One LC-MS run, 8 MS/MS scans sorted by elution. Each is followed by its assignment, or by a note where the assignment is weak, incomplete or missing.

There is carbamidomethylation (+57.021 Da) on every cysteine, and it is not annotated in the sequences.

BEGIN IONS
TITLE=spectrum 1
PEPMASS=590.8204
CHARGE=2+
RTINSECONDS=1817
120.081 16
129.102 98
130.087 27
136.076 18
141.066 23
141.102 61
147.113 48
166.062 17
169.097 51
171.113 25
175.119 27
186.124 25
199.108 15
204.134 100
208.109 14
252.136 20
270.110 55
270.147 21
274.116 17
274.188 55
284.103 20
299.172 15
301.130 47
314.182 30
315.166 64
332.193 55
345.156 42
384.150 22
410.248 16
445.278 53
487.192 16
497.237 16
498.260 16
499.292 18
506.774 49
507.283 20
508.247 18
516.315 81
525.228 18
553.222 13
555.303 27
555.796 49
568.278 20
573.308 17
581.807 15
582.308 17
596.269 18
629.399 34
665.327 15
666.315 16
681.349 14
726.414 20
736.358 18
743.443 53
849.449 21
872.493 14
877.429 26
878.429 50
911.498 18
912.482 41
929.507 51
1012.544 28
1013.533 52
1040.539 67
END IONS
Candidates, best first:
* APT[Dehydrated]GENLALQGK (prob. 0.80)
* APTGE[Dehydrated]NLALQGK (prob. 0.05)
These differ only in where the modification sits.
Peak labels for the first candidate:
y2	204.134
y1-H2O	129.102
y5	516.315
y3-NH3	315.166
a2	141.102
T[Dehydrated]GE internal	270.110
y3	332.193
y4	445.278
y7	743.443
y9	929.507
b2	169.097
y10^2	506.774
y1	147.113
y9-NH3	912.482
y6	629.399
y3-H2O	314.182
y10	1012.544
y11^2	555.303
y1-NH3	130.087
y2-H2O	186.124
T[Dehydrated]G internal	141.066
T[Dehydrated]GEN internal	384.150
b9	849.449
y7-NH3	726.414
b3	252.136
b8	736.358
y5-NH3	499.292
y9-H2O	911.498
prec-NH3^2	582.308
y10-NH3^2	498.260
b7	665.327
NLA internal	299.172
y8	872.493

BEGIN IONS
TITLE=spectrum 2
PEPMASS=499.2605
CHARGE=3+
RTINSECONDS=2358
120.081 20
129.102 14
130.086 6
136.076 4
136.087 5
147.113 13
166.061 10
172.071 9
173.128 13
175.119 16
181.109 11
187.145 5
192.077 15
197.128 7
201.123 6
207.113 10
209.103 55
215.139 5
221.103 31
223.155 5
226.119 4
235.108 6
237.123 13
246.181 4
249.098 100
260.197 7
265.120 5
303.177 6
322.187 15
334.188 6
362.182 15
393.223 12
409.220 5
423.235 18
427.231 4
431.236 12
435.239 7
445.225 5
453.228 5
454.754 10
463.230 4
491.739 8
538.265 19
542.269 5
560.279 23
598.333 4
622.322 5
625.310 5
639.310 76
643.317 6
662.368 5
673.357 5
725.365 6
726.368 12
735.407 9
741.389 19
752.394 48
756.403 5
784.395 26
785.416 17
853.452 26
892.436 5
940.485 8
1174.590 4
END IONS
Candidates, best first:
* AHISFSPT[Dehydrated]LEQQR (prob. 0.90)
Peak labels:
b2	209.103
y7	853.452
y4	560.279
imm(F)	120.081
y1	175.119
b3	322.187
y3	431.236
a2	181.109
y8	940.485
b6	643.317
y2	303.177
b4	409.220
y6	756.403
y4-H2O	542.269
y5	673.357
b6-H2O	625.310
y7^2	427.231
y10	1174.590

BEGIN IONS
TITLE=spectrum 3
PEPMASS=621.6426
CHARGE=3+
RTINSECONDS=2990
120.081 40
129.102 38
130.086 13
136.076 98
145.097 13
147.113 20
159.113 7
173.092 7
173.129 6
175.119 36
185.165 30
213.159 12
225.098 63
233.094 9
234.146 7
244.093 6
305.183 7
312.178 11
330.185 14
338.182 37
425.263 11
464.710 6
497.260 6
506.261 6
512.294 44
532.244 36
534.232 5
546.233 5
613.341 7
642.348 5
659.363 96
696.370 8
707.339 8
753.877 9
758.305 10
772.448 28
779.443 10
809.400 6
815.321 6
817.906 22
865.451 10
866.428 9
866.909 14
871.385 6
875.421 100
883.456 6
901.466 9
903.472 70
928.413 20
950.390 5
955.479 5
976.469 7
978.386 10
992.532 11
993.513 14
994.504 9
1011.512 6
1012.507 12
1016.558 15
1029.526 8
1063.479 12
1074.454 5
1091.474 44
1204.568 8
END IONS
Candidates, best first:
* IN[Deamidated]QDRQDGYIFSLHR (prob. 0.98)
Peak labels:
y14^2	875.421
imm(Y)	136.076
y5	659.363
b9	1091.474
y4	512.294
imm(F)	120.081
SLH internal	338.182
y1	175.119
y6	772.448
y13^2	817.906
b8	928.413
y14-NH3^2	866.909
y5^2	330.185
a9	1063.479
y2	312.178
y3	425.263
y8	992.532
y12^2	753.877
b10	1204.568
N[Deamidated]Q internal	244.093
b7	871.385
b8^2	464.710
y13-NH3^2	809.400
b9-NH3	1074.454

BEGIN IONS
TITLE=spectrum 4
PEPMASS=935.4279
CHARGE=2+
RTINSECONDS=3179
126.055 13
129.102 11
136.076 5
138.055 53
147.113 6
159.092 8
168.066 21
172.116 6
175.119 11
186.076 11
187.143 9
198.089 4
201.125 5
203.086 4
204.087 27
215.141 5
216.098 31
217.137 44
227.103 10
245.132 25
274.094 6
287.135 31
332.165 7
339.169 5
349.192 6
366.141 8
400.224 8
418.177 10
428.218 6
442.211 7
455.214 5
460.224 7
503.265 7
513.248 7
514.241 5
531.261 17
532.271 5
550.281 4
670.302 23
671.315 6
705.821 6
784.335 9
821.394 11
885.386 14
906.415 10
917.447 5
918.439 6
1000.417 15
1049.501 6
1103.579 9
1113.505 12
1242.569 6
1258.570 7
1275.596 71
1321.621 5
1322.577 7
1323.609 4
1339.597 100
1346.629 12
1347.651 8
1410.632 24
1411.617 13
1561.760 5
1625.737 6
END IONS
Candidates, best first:
* MISQAPELDTAM[Dioxidation]NFNR (prob. 0.90)
Peak labels:
y11	1339.597
a2	217.137
SQ internal	216.098
SQA internal	287.135
b2	245.132
y12	1410.632
y11^2	670.302
b5	531.261
y8	1000.417
y7	885.386
y9	1113.505
y1	175.119
PE internal	227.103
y6	784.335
a5	503.265
b4	460.224
b4-H2O	442.211
b3	332.165
b5-H2O	513.248
y11-NH3	1322.577
y14	1625.737
y12^2	705.821
PELD internal	455.214
IS internal	201.125
SQ-H2O internal	198.089

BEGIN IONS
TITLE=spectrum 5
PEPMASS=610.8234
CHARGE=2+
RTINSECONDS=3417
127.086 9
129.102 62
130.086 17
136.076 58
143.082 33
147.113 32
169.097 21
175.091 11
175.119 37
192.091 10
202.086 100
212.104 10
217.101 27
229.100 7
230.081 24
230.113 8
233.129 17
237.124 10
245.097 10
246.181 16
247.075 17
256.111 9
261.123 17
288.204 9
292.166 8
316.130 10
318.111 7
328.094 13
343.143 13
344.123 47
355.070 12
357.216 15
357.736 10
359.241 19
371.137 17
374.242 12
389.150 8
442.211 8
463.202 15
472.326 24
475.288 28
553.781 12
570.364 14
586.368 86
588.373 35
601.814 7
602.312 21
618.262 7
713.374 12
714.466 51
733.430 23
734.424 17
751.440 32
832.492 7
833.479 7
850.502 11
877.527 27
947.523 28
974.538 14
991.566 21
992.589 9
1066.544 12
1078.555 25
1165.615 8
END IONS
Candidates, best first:
* AAMD[Dehydrated]VYLTQVK (prob. 0.85)
* something else (prob. 0.15)
Peak labels:
y1-H2O	129.102
imm(Y)	136.076
y5	588.373
b2	143.082
y6	751.440
y1	147.113
y4	475.288
y8	947.523
y9	1078.555
y6-H2O	733.430
prec-NH3^2	602.312
y1-NH3	130.086
b4	371.137
y2	246.181
y3-NH3	357.216
y5-H2O	570.364
a4	343.143
y3	374.242
y7	850.502
b3-H2O	256.111
y7-NH3	833.479
y7-H2O	832.492
prec-H2O^2	601.814

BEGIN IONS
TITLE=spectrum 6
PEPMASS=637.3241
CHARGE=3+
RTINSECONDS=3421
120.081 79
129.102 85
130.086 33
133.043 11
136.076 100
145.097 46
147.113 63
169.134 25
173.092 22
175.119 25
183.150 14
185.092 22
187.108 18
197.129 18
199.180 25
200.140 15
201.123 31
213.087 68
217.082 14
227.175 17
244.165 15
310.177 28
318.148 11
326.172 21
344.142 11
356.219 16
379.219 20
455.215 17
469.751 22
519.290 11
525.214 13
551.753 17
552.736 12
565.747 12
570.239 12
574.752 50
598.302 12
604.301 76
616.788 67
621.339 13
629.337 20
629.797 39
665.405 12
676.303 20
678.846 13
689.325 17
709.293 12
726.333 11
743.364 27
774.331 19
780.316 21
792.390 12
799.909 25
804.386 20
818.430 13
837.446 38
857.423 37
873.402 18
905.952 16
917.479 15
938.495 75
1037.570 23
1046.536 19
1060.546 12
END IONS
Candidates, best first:
* VPDIEN[Deamidated]GFVTGDKQVYK (prob. 0.98)
Peak labels:
imm(Y)	136.076
y1-H2O	129.102
imm(F)	120.081
y16^3	604.301
y8	938.495
PD internal	213.087
y1	147.113
y7	837.446
y15^2	857.423
y1-NH3	130.086
VT internal	201.123
y2	310.177
y13^2	743.364
y14^2	799.909
a2	169.134
y9	1037.570
PD-CO internal	185.092
y8^2	469.751
PDI internal	326.172
b2	197.129
b8	873.402
PDIE internal	455.215
y16^2	905.952
y12^2	678.846
y11^2	621.339
y5	665.405
PDIEN[Deamidated] internal	570.239
b15-NH3^2	792.390
b7	726.333
y9^2	519.290

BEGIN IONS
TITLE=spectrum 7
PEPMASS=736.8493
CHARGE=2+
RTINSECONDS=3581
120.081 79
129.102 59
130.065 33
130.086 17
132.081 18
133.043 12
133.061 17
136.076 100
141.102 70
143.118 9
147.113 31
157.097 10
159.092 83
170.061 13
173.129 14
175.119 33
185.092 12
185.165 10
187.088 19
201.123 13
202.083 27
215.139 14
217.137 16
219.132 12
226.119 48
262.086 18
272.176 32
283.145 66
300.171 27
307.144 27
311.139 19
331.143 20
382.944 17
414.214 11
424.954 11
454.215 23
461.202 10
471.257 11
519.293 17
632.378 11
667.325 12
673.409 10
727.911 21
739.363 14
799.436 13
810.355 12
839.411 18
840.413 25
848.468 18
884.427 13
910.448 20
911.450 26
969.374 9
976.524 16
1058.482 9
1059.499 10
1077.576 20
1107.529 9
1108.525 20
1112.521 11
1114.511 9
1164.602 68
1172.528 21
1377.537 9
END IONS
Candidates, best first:
* LWNM[Oxidation]ATANVFCK selected as M+2 (prob. 0.98)
Peak labels:
imm(W)	159.092
imm(F)	120.081
y1-H2O	129.102
a2	272.176
y1	147.113
y2	307.144
b2	300.171
y8 13C	911.450
y7 13C	840.413
y3	454.215
y10-CH4SO 13C	1108.525
y8	910.448
y7	839.411
y1-NH3	130.086
imm(C(cam))	133.043
y5	667.325
b3	414.214
y10-CH4SO	1107.529

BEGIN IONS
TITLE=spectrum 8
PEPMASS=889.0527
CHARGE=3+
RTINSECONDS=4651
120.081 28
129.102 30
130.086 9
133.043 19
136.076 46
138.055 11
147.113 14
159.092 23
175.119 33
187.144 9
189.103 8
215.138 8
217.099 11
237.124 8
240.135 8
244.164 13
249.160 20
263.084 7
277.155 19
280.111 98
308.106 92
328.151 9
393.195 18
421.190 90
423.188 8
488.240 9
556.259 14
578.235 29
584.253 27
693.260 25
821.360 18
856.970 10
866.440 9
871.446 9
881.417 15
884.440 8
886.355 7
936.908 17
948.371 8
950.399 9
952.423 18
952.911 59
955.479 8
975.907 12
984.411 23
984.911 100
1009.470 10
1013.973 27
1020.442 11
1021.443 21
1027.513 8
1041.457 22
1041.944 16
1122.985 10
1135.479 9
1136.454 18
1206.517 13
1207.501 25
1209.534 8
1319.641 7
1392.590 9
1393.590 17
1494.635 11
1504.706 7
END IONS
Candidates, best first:
* CFIYIPTEM[Oxidation]TWADAEKN[Deamidated]CQDR (prob. 0.90)
* CFIYIP[Oxidation]TEMTWADAEKN[Deamidated]CQDR (prob. 0.05)
These differ only in where the modification sits.
Peak labels for the first candidate:
y16^2	984.911
a2	280.111
b2	308.106
b3	421.190
y16-CH4SO^2	952.911
imm(Y)	136.076
y1	175.119
y4	578.235
imm(F)	120.081
b4	584.253
y5	693.260
y10	1207.501
imm(W)	159.092
y17^2	1041.457
y8	1021.443
IY-CO internal	249.160
IY internal	277.155
a1	133.043
a3	393.195
y9	1136.454
y6	821.360
y11	1393.590
a4	556.259
y16-H2O^2	975.907
y12	1494.635
y18^2	1122.985
PTE internal	328.151
y7	950.399

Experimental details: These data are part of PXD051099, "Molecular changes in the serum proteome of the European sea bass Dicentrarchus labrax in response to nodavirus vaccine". The material is from Dicentrarchus labrax. The study characterises the serum proteome of European sea bass by shotgun proteomics and compares serum from fish vaccinated against red-spotted grouper nervous necrosis nodavirus (RGNNV) with serum from unvaccinated fish. Sample conditions: material: blood serum. Proteins were subjected to digestion with trypsin. The experiment used Orbitrap Exploris 480 as its mass spectrometer.